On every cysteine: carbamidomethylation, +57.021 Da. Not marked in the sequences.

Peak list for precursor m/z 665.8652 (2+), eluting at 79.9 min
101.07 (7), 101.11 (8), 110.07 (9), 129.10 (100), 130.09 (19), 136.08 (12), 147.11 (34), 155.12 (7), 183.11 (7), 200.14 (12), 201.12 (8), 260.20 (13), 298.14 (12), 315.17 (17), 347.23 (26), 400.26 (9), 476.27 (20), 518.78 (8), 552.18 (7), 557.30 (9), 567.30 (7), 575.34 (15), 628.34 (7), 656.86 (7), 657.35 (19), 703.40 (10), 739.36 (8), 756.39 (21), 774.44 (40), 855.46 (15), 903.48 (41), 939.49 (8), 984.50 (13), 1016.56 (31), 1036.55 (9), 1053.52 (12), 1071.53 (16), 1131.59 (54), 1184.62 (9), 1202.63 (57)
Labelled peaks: 101.07 is immonium Q, 101.11 is a1, 129.10 is y1-H2O, 130.09 is y1-NH3, 147.11 is y1, 183.11 is b2-NH3, 200.14 is b2, 201.12 is SL internal, 260.20 is y2, 298.14 is b3-NH3, 315.17 is b3, 347.23 is y3, 476.27 is y4, 557.30 is b5, 575.34 is y5, 656.86 is precursor-H2O 2+, 657.35 is precursor-NH3 2+, 703.40 is y6, 739.36 is b7-NH3, 756.39 is b7, 774.44 is y7, 855.46 is b8, 903.48 is y8, 984.50 is b9, 1016.56 is y9, 1053.52 is b10-H2O, 1071.53 is b10, 1131.59 is y10, 1184.62 is b11, 1202.63 is y11
ID: KADLEAQVQ[Deamidated]SLK, confident, 99%
PTMs: deamidation on Q9 | Calculated mass: 1329.7140 Da | Precursor error: +1.4 ppm | Intensity explained: 89% | Backbone bonds with an ion: 11 of 11 | Protein: Keratin, type I cytoskeletal 39 (KRT39, Q6A163) | Protein positions: 213-224 | Taxon: Homo sapiens

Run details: Sample source (organism): Homo sapiens. Conditions of this sample: material: stimulated saliva; extract: LysC and trypsin digest; method: nano-LC C18 reversed phase, Q Exactive HF, top12 DDA HCD. Acquired with HCD fragmentation.